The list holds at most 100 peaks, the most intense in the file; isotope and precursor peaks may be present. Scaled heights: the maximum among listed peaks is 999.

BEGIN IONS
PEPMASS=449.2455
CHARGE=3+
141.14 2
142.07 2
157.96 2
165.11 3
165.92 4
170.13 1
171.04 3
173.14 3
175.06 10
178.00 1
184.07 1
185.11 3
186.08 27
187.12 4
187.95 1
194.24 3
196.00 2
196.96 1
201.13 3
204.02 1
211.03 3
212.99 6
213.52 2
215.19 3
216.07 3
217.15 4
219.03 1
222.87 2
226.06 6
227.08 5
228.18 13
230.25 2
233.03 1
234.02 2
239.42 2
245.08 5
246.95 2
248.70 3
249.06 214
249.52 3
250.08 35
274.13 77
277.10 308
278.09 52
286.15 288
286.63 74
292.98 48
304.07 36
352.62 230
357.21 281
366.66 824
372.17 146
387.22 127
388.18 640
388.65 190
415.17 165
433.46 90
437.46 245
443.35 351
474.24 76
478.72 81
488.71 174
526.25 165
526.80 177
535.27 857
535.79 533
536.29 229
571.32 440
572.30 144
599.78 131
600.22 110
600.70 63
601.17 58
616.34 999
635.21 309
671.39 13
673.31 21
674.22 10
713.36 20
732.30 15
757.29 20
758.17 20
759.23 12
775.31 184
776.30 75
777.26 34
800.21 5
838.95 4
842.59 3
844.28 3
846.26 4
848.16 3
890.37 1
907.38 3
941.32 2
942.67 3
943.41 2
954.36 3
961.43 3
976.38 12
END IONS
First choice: FEIRNDPSIVR, firm
Mass error: -0.2 ppm
Matched intensity: 48%
Organism: Saccharomyces cerevisiae
Neutral mass: 1344.715 Da
Stretches of unproven order: R4-D6, V10-R11
Fragment ions: 274.13 [y(2)]; 387.22 [y(3)]; 474.24 [y(4)]; 571.32 [y(5)]; 286.15 [y(5)++]; 478.72 [y(8)++]; 535.27 [y(9)++]; 357.21 [y(9)+++]; 599.78 [y(10)++]; 277.10 [b(2)]; 775.31 [b(6)]; 388.18 [b(6)++]; 526.25 [y(9)-H2O++]; 372.17 [b(3)-H2O]; 249.06 [a(2)]; 443.35 [prec-H2O+++]; 572.30 [y(5) 13C]; 776.30 [b(6) 13C]

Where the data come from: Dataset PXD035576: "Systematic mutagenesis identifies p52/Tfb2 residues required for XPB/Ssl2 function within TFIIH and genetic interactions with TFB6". Organism(s): Saccharomyces cerevisiae. Conditions of this sample: material: Rad3-protein A immunoprecipitate (TFIIH) from whole-cell extract; medium: CSM minus leucine; extract: IgG pull-down, TEV elution, trypsin digest. Digestion was done with trypsin. Run on Orbitrap Eclipse. Fragment tolerance: 0.5 m/z.